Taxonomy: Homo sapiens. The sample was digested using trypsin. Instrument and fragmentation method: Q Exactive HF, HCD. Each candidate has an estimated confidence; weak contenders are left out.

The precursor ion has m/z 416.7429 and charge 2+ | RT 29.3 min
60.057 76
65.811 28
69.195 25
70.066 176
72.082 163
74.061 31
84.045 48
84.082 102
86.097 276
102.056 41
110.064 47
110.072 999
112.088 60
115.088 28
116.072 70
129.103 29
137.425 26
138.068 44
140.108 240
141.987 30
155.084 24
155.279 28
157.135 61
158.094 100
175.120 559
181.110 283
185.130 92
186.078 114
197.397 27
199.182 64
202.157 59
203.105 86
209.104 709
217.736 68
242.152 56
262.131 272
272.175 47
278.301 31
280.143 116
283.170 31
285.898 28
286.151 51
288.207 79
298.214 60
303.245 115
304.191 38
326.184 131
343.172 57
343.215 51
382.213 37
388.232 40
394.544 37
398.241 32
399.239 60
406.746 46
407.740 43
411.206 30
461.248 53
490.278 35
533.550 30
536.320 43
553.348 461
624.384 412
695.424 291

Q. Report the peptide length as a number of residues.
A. 8 residues in total.

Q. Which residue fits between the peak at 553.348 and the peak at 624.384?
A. Measured gap 71.036 versus residue mass 71.037: a match to alanine (A).

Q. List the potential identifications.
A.
- HAAPLPAR [confident]

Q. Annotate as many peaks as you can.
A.
70.07 P immonium
86.10 L/I immonium
110.07 H immonium
112.09 R-NH3 immonium
158.09 y1-NH3
175.12 y1
181.11 a2
209.10 b2
262.13 b3-H2O
280.14 b3
326.18 y3-NH3
343.22 y3
407.74 precursor-H2O++
490.28 b5
536.32 y5-NH3
553.35 y5
624.38 y6
695.42 y7

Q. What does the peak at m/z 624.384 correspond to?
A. Identity of m/z 624.384: y6 - the last 6 residues (APLPAR), charge 1+.